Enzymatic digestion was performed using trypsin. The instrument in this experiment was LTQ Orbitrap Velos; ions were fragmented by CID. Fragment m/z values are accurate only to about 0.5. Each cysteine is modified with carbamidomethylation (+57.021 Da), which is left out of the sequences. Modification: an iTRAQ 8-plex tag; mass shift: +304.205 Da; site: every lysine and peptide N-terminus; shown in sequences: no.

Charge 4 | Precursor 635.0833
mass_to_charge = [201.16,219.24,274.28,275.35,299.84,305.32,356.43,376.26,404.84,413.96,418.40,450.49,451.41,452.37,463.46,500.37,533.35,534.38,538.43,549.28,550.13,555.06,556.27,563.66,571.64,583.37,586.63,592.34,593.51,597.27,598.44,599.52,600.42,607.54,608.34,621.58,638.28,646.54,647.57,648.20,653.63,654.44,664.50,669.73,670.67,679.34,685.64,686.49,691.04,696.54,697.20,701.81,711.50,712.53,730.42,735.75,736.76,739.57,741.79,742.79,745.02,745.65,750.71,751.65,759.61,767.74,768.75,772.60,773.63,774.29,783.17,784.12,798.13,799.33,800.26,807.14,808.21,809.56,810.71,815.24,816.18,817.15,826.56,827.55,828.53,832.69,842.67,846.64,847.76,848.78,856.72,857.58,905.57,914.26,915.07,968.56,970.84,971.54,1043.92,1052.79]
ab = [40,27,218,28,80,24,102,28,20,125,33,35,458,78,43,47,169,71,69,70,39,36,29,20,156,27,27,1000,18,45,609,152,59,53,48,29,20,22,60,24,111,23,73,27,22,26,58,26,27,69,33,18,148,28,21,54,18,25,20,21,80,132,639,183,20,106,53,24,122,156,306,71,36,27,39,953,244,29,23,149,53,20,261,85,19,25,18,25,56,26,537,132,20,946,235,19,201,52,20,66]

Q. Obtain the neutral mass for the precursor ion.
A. 2536.304 Da; that is (m/z − 1.00728) times 4.

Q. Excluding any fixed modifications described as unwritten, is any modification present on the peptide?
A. Yes, the peptide is modified: oxidation on M15.

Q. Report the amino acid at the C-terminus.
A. Lysine, written K.

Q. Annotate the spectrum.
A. 807.14 = b11++ | 914.26 = b13++ | 750.71 = b10++ | 598.44 = y2 | 856.72 = b12++ | 451.41 = y1 | 826.56 = y4 | 970.84 = b14++ | 599.52 = y2 isotope | 711.50 = y3 | 413.96 = y4++ | 356.43 = y3++ | 827.55 = y4 isotope | 299.84 = y2++ | 712.53 = y3 isotope

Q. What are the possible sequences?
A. FRCDTLTEGDLVDLM(+15.99)K
ID confidence: 0.99
Alternative assignments: none found

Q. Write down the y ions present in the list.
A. y1, y2, y3 and y4.

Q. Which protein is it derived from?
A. Carbonyl reductase [NADPH] 3 (Cbr3, B2GV72, Rattus norvegicus), residues 158 to 173.

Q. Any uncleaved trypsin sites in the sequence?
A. The enzyme failed to cut after R2, giving a count of 1.

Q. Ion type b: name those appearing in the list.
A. b10, b11, b12, b13 and b14.